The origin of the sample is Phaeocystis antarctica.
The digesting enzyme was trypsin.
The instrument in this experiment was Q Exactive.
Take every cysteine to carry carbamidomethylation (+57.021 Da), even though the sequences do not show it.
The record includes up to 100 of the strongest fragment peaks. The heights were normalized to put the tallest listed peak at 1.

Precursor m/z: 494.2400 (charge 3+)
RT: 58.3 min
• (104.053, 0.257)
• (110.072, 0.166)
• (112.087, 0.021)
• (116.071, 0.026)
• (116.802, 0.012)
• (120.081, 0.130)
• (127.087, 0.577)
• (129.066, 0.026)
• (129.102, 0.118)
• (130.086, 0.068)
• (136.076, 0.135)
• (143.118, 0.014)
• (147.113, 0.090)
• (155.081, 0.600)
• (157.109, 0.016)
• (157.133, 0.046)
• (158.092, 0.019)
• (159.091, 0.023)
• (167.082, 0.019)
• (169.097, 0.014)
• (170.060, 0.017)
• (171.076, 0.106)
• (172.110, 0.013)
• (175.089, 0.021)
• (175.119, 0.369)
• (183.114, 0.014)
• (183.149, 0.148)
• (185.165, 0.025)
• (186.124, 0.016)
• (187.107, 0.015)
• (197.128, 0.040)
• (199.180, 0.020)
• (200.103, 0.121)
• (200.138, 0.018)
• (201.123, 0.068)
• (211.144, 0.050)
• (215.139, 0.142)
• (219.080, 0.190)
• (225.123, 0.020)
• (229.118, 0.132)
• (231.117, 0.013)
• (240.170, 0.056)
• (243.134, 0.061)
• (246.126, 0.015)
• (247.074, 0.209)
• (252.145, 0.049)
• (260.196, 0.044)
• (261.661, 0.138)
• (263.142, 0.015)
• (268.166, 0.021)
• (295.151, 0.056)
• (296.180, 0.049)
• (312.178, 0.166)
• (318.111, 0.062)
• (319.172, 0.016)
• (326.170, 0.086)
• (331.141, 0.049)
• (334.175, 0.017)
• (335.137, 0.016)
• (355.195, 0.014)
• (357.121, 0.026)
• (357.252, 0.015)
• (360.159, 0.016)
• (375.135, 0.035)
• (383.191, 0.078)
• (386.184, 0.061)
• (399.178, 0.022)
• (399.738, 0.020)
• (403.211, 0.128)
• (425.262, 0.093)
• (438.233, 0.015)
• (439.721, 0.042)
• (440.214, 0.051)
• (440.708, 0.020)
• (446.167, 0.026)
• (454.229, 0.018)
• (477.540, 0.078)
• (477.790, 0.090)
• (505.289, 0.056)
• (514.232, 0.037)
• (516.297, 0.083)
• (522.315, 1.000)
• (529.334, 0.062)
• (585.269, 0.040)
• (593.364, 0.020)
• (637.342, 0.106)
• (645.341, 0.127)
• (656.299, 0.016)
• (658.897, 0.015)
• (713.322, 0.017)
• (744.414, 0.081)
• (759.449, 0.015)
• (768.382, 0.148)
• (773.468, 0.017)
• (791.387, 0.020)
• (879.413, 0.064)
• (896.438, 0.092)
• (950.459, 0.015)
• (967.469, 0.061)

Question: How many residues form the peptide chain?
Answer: 13 residues.

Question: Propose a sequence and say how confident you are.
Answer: GPIDMAQMDPIHR - near certain

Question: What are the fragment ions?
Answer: 104.053 (imm(M)), 110.072 (imm(H)), 112.087 (imm(R-NH3)), 127.087 (a2), 155.081 (b2), 157.109 (y1-H2O), 158.092 (y1-NH3), 172.110 (int AQ-CO), 175.119 (y1), 183.149 (int PI-CO), 200.103 (int AQ), 201.123 (int ID-CO), 211.144 (int PI), 219.080 (int DM-CO), 229.118 (int ID), 240.170 (a3), 247.074 (int DM), 261.661 (y4²⁺), 268.166 (b3), 295.151 (y2-NH3), 312.178 (y2), 318.111 (int DMA), 319.172 (y5²⁺), 326.170 (int PID), 331.141 (int MAQ), 355.195 (a4), 360.159 (int IDM), 375.135 (int QMD), 383.191 (b4), 425.262 (y3), 439.721 (y7-H2O²⁺), 440.214 (y7-NH3²⁺), 446.167 (int DMAQ), 505.289 (y4-NH3), 514.232 (b5), 522.315 (y4), 585.269 (b6), 637.342 (y5), 713.322 (b7), 768.382 (y6), 879.413 (y7-NH3), 896.438 (y7), 950.459 (y8-NH3), 967.469 (y8)

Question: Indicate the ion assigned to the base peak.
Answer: m/z 522.315 = y4; the last 4 residues (PIHR), charge 1+.

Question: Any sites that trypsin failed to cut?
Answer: None.